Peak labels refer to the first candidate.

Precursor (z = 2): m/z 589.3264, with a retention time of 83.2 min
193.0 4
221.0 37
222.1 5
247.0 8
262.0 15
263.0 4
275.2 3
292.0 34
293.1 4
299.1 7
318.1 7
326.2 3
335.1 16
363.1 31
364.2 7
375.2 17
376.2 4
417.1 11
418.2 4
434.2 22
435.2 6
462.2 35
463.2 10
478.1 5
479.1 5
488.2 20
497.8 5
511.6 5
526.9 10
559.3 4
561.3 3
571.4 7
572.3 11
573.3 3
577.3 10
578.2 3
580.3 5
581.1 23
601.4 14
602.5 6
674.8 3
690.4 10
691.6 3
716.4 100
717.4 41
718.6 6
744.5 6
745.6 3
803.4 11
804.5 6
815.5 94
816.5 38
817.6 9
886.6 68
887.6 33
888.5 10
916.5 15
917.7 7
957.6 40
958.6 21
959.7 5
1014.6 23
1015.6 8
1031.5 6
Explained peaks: {"221.0": "b2", "262.0": "y2", "292.0": "b3", "335.1": "a4", "363.1": "b4", "364.2": "b4 iso1", "375.2": "y3", "376.2": "y3 iso1", "434.2": "a5", "462.2": "b5", "463.2": "b5 iso1", "488.2": "y4", "559.3": "b6-H2O", "577.3": "b6", "578.2": "b6 iso1", "580.3": "p-H2O 2+", "581.1": "p-NH3 2+", "601.4": "y5", "602.5": "y5 iso1", "690.4": "b7", "691.6": "b7 iso1", "716.4": "y6", "717.4": "y6 iso1", "803.4": "b8", "804.5": "b8 iso1", "815.5": "y7", "816.5": "y7 iso1", "886.6": "y8", "887.6": "y8 iso1", "916.5": "b9", "917.7": "b9 iso1", "957.6": "y9", "958.6": "y9 iso1", "1014.6": "y10", "1015.6": "y10 iso1", "1031.5": "b10"}
Peptide matches:
- YGAAVDILIDK (99%)
Mods: none
Calculated monoisotopic mass: 1176.6390 Da
Intensity explained: 84%
Cleavages seen: 10 of 10
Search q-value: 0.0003
Protein's organism: Thermaerobacillus caldiproteolyticus
Observed mass: 1176.638 Da

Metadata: The sample derives from Thermaerobacillus caldiproteolyticus. Conditions of this sample: strain: 1A02591; material: culture supernatant (secretome); medium: casein medium (0.3% casein, 0.2% yeast extract, artificial seawater, pH 7.5); time: 12 h growth at 55°C; extract: TCA/acetone precipitated proteins, trypsin digest; genome: JAEILW000000000. Enzyme used for proteolysis: trypsin. Instrument: LTQ Orbitrap Elite; fragmentation: CID. Fragment m/z values are accurate only to about 0.5.